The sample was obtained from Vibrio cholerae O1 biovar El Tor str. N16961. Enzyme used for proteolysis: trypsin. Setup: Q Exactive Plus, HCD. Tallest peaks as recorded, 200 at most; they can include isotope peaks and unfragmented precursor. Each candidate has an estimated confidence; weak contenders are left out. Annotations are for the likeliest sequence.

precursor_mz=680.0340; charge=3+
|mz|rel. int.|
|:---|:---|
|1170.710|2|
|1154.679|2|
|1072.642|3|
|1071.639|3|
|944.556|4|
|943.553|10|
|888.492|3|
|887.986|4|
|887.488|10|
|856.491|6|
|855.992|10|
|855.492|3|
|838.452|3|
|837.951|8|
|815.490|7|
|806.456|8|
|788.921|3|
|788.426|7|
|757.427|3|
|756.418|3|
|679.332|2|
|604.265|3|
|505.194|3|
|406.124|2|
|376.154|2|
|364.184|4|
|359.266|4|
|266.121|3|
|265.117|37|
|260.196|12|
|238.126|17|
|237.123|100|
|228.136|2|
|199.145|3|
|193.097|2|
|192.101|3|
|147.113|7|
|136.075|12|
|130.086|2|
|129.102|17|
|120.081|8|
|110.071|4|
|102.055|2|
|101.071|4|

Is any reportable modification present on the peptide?
Yes, the peptide carries oxidation on M5.

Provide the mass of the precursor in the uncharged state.
Neutral mass: 2037.080 Da; formula: (m/z − 1.00728) × 3.

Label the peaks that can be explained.
y1 +K 147.11
y2 +I 260.20
y3 +V 359.27
y7 815.49
y8 +Q 943.55
y9 +K 1071.64
y10 +V 1170.71
y13++ +M[+15.9949]EE 788.43
y14++ +V 837.95
y15++ +V 887.49
b2 +TY 265.12
b3 +V 364.18
y1-H2O 129.10
y1-NH3 130.09
y13-CH4SO++ 756.42
y15-CH4SO++ 855.49
a2 237.12
int. VV 199.15
int. VM[+15.9949]E 376.15
int. M[+15.9949]EE 406.12
int. VM[+15.9949]EE 505.19
Q immonium 101.07
E immonium 102.06
Y immonium 136.08
a2 isotope 238.13
b2 isotope 266.12
y13++ isotope 788.92
y14++ isotope 838.45
y15++ isotope 887.99
y15++ 2nd isotope 888.49
y8 isotope 944.56
y9 isotope 1072.64

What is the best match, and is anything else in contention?
TYVVM[+15.9949]EEVKQTNQLVIK (confidence 0.99)

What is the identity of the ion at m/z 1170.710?
Assignment for m/z 1170.710: y10, i.e. the last 10 residues (VKQTNQLVIK), charge 1+.